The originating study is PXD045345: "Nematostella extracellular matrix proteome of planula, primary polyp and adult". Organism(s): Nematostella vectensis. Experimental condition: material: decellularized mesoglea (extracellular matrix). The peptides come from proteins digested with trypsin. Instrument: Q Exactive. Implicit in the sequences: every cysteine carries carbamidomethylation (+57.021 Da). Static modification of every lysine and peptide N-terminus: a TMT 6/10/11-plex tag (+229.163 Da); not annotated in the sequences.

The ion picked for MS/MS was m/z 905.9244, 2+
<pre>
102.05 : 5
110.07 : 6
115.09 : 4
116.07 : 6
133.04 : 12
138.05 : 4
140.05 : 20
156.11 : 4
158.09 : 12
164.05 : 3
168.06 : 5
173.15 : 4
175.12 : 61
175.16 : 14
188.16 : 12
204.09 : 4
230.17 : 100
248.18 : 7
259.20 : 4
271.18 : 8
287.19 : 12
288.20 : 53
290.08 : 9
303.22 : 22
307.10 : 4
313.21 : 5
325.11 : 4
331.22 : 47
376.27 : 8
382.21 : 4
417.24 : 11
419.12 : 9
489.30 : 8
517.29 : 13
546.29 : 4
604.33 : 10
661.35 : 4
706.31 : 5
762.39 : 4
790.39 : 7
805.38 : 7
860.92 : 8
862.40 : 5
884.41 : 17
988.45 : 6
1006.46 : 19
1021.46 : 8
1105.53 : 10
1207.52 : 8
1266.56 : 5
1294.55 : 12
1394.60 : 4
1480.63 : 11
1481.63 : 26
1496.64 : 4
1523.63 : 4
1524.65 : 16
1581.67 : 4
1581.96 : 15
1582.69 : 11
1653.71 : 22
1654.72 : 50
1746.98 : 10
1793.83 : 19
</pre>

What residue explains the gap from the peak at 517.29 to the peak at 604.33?
The step is 87.04; serine (S) has residue mass 87.03 and matches it.

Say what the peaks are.
102.05 = Imm-E; 133.04 = Imm-C(cam); 158.09 = y1-NH3; 175.12 = y1; 230.17 = intact tag; 271.18 = y2-NH3; 288.20 = y2; 290.08 = int(CE); 303.22 = a1; 331.22 = b1; 417.24 = y3; 419.12 = int(CEE); 489.30 = a2; 517.29 = b2; 546.29 = y4; 604.33 = b3; 661.35 = b4; 706.31 = y5; 762.39 = a5; 790.39 = b5; 805.38 = y6; 988.45 = b7-H2O; 1006.46 = b7; 1021.46 = y8; 1105.53 = b8; 1207.52 = y10; 1294.55 = y11; 1394.60 = b10; 1480.63 = y12; 1523.63 = b11

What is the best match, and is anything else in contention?
TWSGEDTVCEEIR
Probability: 99%

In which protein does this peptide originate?
Sushi, von Willebrand factor type A, EGF and pentraxin domain-containing protein 1 (NEMVEDRAFT_v1g79796, A7RFK1), residues 415 to 427.

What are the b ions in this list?
b1, b2, b3, b4, b5, b7, b8, b10 and b11.